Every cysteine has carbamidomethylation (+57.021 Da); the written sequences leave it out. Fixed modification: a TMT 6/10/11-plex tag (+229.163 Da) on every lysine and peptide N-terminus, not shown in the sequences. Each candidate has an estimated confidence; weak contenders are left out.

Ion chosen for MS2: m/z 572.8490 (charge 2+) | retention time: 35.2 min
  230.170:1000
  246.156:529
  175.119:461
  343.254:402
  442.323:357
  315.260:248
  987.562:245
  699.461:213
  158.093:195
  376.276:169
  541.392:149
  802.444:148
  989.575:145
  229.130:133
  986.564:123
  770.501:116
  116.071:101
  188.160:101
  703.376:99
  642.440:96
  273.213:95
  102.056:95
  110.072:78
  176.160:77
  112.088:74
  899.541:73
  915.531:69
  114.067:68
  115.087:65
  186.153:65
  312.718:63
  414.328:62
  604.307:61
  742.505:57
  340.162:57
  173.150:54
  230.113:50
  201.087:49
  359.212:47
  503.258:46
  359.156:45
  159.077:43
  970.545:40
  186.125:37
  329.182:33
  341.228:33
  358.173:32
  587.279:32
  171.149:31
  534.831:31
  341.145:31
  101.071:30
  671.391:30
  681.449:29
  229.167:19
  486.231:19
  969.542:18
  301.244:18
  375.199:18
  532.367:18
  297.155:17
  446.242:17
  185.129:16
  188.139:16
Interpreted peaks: {"y1 +R": 175.119, "y2 +A": 246.156, "y3 +E": 375.199, "y5 +GA": 503.258, "y6 +T": 604.307, "y7 +V": 703.376, "y8 +V": 802.444, "b1 +L": 343.254, "b2 +V": 442.323, "b3 +V": 541.392, "b4 +T": 642.440, "b5 +G": 699.461, "b6 +A": 770.501, "b7 +E": 899.541, "y1-NH3": 158.093, "y2-NH3": 229.130, "y3-NH3": 358.173, "y5-NH3": 486.231, "y6-NH3": 587.279, "b5-H2O": 681.449, "a1": 315.260, "a2": 414.328, "a6": 742.505, "internal TG": 159.077, "internal AE": 201.087, "internal TGA": 230.113, "internal VTGA": 329.182, "internal TGAE": 359.156, "immonium E": 102.056, "immonium R-NH3": 112.088, "intact tag": 230.170}
Possible identities: {"LVVTGAEAR": "confident"}
Calculated mass: 1143.6815 Da
Matched intensity: 71%
Bond coverage: 8 of 8
Source protein: STE20-like serine/threonine-protein kinase (Slk, O54988)
Protein positions: 654-662
Organism: Mus musculus
Order not fixed by the main ion series: none

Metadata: The sample originates from Mus musculus. Sample conditions: material: skeletal muscle. The digestion used trypsin. The data come from Q Exactive HF.